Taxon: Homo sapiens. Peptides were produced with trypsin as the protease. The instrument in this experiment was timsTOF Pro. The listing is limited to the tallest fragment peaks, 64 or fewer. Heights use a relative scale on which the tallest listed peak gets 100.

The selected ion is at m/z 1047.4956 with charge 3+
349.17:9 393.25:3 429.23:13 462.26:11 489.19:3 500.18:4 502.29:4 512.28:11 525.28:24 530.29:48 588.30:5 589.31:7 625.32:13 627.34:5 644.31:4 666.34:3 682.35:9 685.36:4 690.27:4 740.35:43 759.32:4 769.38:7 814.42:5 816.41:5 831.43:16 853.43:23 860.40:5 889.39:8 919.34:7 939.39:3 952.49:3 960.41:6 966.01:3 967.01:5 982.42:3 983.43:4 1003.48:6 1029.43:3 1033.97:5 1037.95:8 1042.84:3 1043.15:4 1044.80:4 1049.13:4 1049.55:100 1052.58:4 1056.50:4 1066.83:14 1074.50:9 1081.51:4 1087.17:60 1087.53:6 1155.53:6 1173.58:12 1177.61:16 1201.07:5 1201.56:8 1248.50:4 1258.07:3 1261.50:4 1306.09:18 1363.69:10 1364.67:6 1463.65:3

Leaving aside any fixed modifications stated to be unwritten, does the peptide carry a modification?
Yes. Modification list: propionamide on C17.

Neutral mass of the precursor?
In daltons, 3139.465, from (m/z − 1.00728) × 3.

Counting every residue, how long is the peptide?
Residue count: 28.

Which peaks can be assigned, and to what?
{"y3": 349.17, "b4": 429.23, "y4": 462.26, "int(C[Propionamide]WQ)": 489.19, "a5": 502.29, "b5-18": 512.28, "y9^2": 525.28, "b5": 530.29, "int(PVIDY)": 588.30, "y10^2": 589.31, "y5": 625.32, "b6": 627.34, "b7-18": 666.34, "y11^2": 682.35, "y6": 740.35, "y12^2": 769.38, "b8": 831.43, "y7": 853.43, "y8": 952.49, "b10": 1003.48, "y17^2": 1033.97, "y9": 1049.55, "b11-18": 1056.50, "b11": 1074.50, "y20^2": 1155.53, "b12": 1173.58, "y10": 1177.61, "y23^2": 1306.09, "y11": 1363.69, "y26^2": 1463.65}

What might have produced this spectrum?
TIVDTPGFGDAVDNSNC[Propionamide]WQPVIDYIDSK
Match confidence: high

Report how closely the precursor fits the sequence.
By calculation the m/z is 1047.4888, which means an error of +6.5 ppm.

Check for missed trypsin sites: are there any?
No missed cleavages.